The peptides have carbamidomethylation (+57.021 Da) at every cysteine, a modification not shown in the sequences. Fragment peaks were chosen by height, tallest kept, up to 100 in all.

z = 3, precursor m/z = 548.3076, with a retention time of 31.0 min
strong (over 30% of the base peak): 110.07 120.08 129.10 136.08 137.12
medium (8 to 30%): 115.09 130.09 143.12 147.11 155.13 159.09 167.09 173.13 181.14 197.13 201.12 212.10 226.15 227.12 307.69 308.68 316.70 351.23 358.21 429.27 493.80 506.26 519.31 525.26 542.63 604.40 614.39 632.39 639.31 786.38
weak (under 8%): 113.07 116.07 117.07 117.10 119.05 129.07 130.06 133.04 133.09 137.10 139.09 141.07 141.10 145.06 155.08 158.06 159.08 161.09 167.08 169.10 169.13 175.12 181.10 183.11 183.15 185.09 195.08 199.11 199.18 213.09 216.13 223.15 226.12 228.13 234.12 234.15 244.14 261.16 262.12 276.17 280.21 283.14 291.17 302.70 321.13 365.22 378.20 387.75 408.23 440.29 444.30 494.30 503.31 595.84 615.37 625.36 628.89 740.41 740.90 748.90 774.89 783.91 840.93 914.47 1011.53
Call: SRFKLPKFNFSGSK (0.99)
Mods: none
Precursor mass error: +1.1 ppm
Neutral mass: 1641.901 Da
Order not fixed by the main ion series: S1-R2, F3-K4
Fragment matches: y1 (147.11), y2 (234.15), y3 (291.17), y4 (378.20), y5 (525.26), y6 (639.31), y7 (786.38), y8 (914.47), y9 (1011.53), y9 2+ (506.26), b2 (244.14), b4 (519.31), b5 (632.39), b5 2+ (316.70), b6 2+ (365.22), b7 2+ (429.27), b13 2+ (748.90), y1-H2O (129.10), y1-NH3 (130.09), y2-H2O (216.13), b2-NH3 (227.12), b5-H2O 2+ (307.69), b8-H2O 2+ (493.80), b8-NH3 2+ (494.30), a5 (604.40), p-NH3 3+ (542.63), immonium F (120.08)

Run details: The biological source of the sample is Homo sapiens. Sample conditions: material: primary proximal tubular epithelial cells; method: SILAC spike-in (heavy reference), Q Exactive. Tandem mass spectra were obtained by HCD.